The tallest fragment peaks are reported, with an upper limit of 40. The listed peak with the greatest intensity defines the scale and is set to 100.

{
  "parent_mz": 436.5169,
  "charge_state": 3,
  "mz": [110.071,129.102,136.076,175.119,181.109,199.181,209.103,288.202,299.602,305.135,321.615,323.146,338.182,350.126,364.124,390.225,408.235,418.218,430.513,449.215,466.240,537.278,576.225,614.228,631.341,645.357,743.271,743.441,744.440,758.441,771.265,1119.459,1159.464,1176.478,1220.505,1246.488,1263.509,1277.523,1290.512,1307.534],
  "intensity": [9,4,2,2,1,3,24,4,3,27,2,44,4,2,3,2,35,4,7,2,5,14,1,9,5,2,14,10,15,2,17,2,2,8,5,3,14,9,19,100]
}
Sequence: SGMVQTEAQYR + a calcium ion in place of two protons (+37.947 Da) (site open) - possible
Peak labels: precursor at 1307.534, b7 at 771.265, y4 at 537.278, a7 at 743.271, precursor-18^3 at 430.513, y10 at 1220.505, y3 at 466.240, y2 at 338.182, y1 at 175.119, immonium Y at 136.076, y3-17 at 449.215

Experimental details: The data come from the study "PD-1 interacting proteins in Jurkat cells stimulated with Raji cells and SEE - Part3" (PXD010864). The sample is from Homo sapiens. Recorded for this sample: strain: Jurkat T cells with Raji B cells; material: cell lysate; extract: Strep-Tactin affinity purification of PD-1 complexes. The enzyme used for digestion was trypsin. Spectra were acquired on Orbitrap Fusion Lumos. Fragment peaks have been charge-reduced to 1+ wherever their charge could be determined.